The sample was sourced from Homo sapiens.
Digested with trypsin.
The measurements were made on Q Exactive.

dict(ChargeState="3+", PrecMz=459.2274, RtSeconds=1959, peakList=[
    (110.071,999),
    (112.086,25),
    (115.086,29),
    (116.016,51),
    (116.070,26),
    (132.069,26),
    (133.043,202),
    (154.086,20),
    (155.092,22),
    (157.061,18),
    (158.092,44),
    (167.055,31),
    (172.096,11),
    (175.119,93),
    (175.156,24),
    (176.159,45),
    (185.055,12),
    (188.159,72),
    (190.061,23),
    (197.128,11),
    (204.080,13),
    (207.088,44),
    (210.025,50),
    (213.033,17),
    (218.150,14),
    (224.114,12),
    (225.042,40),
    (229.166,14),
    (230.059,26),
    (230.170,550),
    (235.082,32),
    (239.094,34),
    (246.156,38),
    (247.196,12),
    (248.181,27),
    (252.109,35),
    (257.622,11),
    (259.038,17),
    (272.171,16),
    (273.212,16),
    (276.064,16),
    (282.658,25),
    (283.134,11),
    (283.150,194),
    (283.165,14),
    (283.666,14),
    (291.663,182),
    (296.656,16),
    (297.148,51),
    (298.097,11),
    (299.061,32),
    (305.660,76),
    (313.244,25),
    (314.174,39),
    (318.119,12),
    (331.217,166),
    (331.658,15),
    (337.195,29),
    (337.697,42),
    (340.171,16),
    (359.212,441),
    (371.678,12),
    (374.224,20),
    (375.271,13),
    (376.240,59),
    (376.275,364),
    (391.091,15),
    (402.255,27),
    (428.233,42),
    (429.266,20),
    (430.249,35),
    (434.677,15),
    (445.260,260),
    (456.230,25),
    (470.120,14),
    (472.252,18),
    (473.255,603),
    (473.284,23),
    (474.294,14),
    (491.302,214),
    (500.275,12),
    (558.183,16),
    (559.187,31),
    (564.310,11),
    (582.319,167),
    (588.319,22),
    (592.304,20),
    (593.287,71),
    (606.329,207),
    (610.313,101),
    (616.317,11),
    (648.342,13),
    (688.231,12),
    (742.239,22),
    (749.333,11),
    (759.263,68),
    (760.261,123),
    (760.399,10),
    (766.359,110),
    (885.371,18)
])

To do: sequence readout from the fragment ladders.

The precursor sits at m/z 459.2274 with charge 3+, so the neutral mass is 1374.660 Da.

Take water plus a proton (19.018) as the start and read the y series from the C-terminus:
y1 376.275: +357.257 = K(+229.16)
y2 491.302: +115.027 = D
y3 606.329: +115.027 = D
y4 766.359: +160.030 = C(+57.02)
From the last y ion to the intact peptide (MH+): 609.31 = an unresolved gap

From a start of one proton (1.007), the b ions read from the N-terminal end:
b1 359.212: +358.205 = E with the terminal +229.16
b2 473.255: +114.043 = N
b3 610.313: +137.058 = H
b5 885.371: +275.058 = a gap (could be C(+57.02) + D, in either order)
Between the last b ion and the whole peptide (MH+ - H2O): 472.29 = a gap (could be D + K(+229.16), in either order)

Match: [TMT6plex]-ENHC[Carbamidomethyl]DDK[TMT6plex], calculated mass 1374.660 Da.

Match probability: 99%
Fragment matches: 376.275 [y1 +K[TMT6plex]]; 491.302 [y2 +D]; 246.156 [y2++]; 606.329 [y3 +D]; 766.359 [y4 +C[Carbamidomethyl]]; 359.212 [b1 +[TMT6plex]-E]; 473.255 [b2 +N]; 610.313 [b3 +H]; 305.660 [b3++]; 885.371 [b5 +C[Carbamidomethyl]D]; 588.319 [y3-H2O]; 749.333 [y4-NH3]; 456.230 [b2-NH3]; 592.304 [b3-H2O]; 593.287 [b3-NH3]; 296.656 [b3-H2O++]; 297.148 [b3-NH3++]; 434.677 [b5-NH3++]; 331.217 [a1]; 445.260 [a2]; 582.319 [a3]; 224.114 [internal-NH-CO]; 252.109 [internal-NH]; 276.064 [internal-C[Carbamidomethyl]D]; 298.097 [internal-HC[Carbamidomethyl]]; 391.091 [internal-C[Carbamidomethyl]DD]; 110.071 [immonium H]; 133.043 [immonium C(cam)]; 230.170 [whole tag]